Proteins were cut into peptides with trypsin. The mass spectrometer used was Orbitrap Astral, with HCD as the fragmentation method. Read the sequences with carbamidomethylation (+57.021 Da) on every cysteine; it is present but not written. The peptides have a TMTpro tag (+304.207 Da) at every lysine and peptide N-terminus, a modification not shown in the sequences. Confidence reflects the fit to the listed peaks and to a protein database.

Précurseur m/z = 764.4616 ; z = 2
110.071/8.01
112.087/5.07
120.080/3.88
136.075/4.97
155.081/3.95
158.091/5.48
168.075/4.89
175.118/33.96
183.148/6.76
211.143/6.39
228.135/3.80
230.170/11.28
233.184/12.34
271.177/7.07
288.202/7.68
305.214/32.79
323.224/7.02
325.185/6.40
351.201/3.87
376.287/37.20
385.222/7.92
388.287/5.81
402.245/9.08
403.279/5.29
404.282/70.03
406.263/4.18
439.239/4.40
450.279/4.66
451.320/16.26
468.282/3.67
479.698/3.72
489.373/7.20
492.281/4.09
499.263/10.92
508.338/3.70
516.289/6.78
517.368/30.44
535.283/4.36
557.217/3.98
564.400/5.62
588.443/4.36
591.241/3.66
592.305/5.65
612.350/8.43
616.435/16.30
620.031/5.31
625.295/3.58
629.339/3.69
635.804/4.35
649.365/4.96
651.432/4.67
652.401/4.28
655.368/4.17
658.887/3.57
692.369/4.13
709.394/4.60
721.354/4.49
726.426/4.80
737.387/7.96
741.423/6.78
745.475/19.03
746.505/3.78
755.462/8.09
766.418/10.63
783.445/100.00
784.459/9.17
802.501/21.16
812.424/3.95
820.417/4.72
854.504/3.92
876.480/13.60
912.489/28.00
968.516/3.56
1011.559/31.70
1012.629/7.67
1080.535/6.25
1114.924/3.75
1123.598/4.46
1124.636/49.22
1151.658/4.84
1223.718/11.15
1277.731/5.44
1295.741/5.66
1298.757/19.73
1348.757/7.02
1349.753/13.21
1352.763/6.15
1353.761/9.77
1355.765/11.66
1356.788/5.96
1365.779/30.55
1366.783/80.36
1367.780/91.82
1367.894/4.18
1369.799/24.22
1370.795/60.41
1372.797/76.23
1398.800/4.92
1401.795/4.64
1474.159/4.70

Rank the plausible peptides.
VLVEGPLNNLR (very strong, 99%)

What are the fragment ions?
y1 at 175.118; y2 at 288.202; y3 at 402.245; y4 at 516.289; y6 at 726.426; y7 at 783.445; y8 at 912.489; y9 at 1011.559; y10 at 1124.636; b1 at 404.282; b2 at 517.368; b3 at 616.435; b4 at 745.475; b5 at 802.501; b7 at 1012.629; y1-NH3 at 158.091; y2-NH3 at 271.177; y3-NH3 at 385.222; y4-NH3 at 499.263; y5-NH3 at 612.350; y6-NH3 at 709.394; y7-NH3 at 766.418; a1 at 376.287; a2 at 489.373; a3 at 588.443; precursor-H2O^2 at 755.462; int. GP at 155.081; int. PL-CO at 183.148; int. PL at 211.143; int. LN at 228.135; int. PLN at 325.185; imm(R-NH3) at 112.087; cleaved tag at 305.214